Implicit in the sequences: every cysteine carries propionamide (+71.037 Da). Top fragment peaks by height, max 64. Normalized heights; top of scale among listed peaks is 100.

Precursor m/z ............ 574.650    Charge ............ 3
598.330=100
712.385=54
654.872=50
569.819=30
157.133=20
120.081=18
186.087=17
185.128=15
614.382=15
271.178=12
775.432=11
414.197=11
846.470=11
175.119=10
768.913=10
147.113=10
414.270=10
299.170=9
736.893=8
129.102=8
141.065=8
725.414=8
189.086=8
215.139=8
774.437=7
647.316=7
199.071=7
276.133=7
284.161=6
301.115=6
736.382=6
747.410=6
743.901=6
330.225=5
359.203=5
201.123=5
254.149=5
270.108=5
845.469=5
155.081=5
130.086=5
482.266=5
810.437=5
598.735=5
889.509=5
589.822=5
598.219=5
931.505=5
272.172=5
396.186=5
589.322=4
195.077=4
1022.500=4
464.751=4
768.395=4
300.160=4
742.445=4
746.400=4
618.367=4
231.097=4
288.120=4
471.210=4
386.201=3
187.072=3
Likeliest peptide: GGALDIGPLTQSPRPSR (confidence 99%)
PTMs: none | Theoretical neutral mass: 1720.9220 Da | Cleavages seen: 8 of 16 | Measured neutral mass: 1720.928 Da
Fragment annotation:
internal GP: 155.08
internal AL-CO: 157.13
y1: 175.12
internal AL: 185.13
b3: 186.09
internal LT: 215.14
a4: 271.18
b4: 299.17
y3: 359.20
a5: 386.20
b5-H2O: 396.19
b5: 414.20
y8 2+: 464.75
y10 2+: 569.82
y11-H2O 2+: 589.32
y11-NH3 2+: 589.82
y11 2+: 598.33
y12 2+: 654.87
y13 2+: 712.39

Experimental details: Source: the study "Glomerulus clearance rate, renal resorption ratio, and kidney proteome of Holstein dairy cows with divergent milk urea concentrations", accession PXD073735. Sample: Bos taurus. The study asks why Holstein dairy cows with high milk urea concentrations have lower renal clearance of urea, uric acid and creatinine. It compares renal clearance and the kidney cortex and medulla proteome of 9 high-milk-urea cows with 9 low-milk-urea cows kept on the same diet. The sample: strain: German Holstein; material: kidney cortex and medulla; medium: total mixed ration, 15% crude protein. Digestion: trypsin. The data come from Q Exactive HF.